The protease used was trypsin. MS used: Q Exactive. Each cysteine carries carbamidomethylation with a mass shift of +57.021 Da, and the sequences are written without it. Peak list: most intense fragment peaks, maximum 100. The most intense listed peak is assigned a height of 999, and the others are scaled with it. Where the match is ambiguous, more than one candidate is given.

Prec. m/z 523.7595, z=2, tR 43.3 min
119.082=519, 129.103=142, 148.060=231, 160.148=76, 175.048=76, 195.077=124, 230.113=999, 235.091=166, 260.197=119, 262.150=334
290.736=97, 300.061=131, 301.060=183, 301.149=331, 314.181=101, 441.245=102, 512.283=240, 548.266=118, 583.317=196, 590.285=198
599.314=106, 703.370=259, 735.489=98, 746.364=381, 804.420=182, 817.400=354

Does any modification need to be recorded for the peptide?
Yes - a diglycine remnant of ubiquitin on K6.

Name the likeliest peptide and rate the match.
TQAPTK[GG]ASE [99%]

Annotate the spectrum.
148.060 y1; 230.113 b2; 235.091 y2; 301.149 b3; 314.181 internal K[GG]A; 441.245 internal PTK[GG]; 512.283 internal APTK[GG]; 548.266 y4; 599.314 internal PTK[GG]AS; 746.364 y6; 817.400 y7

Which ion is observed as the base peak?
mz=230.113; ion=b2; description=the first 2 residues (TQ), charge 1+

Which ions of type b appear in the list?
b2 and b3.